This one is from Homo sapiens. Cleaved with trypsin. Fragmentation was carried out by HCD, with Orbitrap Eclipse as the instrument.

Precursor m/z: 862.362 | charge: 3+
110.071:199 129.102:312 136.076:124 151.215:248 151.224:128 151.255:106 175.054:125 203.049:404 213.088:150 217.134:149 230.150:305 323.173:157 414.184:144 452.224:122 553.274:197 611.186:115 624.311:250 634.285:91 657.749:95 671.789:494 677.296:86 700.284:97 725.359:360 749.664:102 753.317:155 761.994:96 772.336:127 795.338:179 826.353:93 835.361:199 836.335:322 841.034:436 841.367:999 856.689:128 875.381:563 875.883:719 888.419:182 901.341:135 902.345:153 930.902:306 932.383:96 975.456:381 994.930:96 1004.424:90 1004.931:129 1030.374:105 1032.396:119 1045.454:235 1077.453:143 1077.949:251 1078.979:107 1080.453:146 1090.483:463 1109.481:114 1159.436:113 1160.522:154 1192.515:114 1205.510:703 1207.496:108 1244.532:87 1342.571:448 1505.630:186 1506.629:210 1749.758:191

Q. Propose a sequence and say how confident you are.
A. [Acetyl]-C[Carbamidomethyl]TKM[Oxidation]EQPFYHDDSYTATGYGR 90%; else C[Carbamidomethyl]TK[Acetyl]M[Oxidation]EQPFYHDDSYTATGYGR 5%
Same sequence; the site is what is uncertain.

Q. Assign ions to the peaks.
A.
mz,ion
452.22,y4
553.27,y5
624.31,y6
725.36,y7
888.42,y8
975.46,y9
1090.48,y10
1205.51,y11
1342.57,y12
671.79,y12++
1505.63,y13
753.32,y13++
1749.76,y15
875.38,y15++
1077.45,y18++
203.05,b1
836.34,b6
1080.45,b8
930.90,y16-NH3++
994.93,y17-H2O++
1045.45,y18-CH4SO++
414.18,b3-H2O
772.34,b6-CH4SO
175.05,a1
841.03,prec-CH4SO+++
856.69,prec-NH3+++
230.15,internal TK
110.07,imm H
136.08,imm Y
841.37,prec-CH4SO+++ 13C
875.88,y15++ 13C
1077.95,y18++ 13C
1506.63,y13 13C

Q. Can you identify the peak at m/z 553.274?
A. mz=553.274; ion=y5; description=the last 5 residues (TGYGR), charge 1+

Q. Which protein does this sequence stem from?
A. Transcription factor JunB (JUNB, P17275), residues 2 to 22.